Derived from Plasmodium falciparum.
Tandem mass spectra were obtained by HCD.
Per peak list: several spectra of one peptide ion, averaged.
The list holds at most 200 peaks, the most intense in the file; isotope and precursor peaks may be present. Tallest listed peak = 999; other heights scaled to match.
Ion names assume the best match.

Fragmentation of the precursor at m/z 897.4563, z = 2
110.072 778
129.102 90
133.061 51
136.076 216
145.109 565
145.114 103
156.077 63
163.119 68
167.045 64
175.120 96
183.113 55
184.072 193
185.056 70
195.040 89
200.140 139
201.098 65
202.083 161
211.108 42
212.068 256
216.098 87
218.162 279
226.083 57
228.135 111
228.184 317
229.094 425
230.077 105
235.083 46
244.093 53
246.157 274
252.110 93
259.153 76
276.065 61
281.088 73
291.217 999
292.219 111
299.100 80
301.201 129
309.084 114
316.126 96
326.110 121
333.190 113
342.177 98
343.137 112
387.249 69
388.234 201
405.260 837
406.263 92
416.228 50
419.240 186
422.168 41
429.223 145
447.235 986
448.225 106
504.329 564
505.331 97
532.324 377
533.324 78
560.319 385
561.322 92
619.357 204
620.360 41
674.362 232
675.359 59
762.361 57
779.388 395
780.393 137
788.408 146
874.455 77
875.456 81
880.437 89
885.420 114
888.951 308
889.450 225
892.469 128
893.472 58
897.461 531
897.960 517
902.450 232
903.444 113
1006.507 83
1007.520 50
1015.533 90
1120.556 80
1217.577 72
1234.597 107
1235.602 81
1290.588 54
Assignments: y1 (291.217) | y2 (405.260) | y3 (504.329) | y4 (619.357) | y5 (779.388) | y6 (892.469) | y7 (1006.507) | y8 (1120.556) | y9 (1234.597) | b1 (246.157) | b2 (333.190) | b3 (447.235) | b4 (560.319) | b5 (674.362) | b6 (788.408) | b7 (902.450) | b8 (1015.533) | b10 (1290.588) | y2-H2O (387.249) | y2-NH3 (388.234) | y5-NH3 (762.361) | y6-H2O (874.455) | y9-NH3 (1217.577) | b3-H2O (429.223) | b7-NH3 (885.420) | a1 (218.162) | a3 (419.240) | a4 (532.324) | p-NH3 2+ (888.951) | p 2+ (897.461) | internal SN-H2O (184.072) | internal NI-CO (200.140) | internal NN-CO (201.098) | internal SN (202.083) | internal NI (228.135) | internal NN (229.094) | internal C[Carbamidomethyl]D (276.065) | internal NIN (342.177) | internal NNN (343.137) | cleaved tag (145.109) | y1 isotope (292.219) | y2 isotope (406.263) | y3 isotope (505.331) | a4 isotope (533.324) | b4 isotope (561.322) | y4 isotope (620.360) | b5 isotope (675.359) | y5 isotope (780.393) | y6-H2O isotope (875.456) | p-NH3 2+ isotope (889.450) | y6 isotope (893.472) | p 2+ isotope (897.960) | b7 isotope (903.444) | y7 isotope (1007.520) | y9 isotope (1235.602)
Peptide: [iTRAQ4plex]-TSNINNNIC[Carbamidomethyl]DVNK[iTRAQ4plex] (confidence 0.99)
Modifications: an iTRAQ 4-plex tag on the N-terminus, carbamidomethylation on C9 and an iTRAQ 4-plex tag on K13; Molecular formula: C67[13C]6H124N22[15N]2O26S; Calculated monoisotopic mass: 1792.8981 Da; Explained intensity: 76%; Bond coverage: 12 of 12; Residues whose order the peaks leave open: none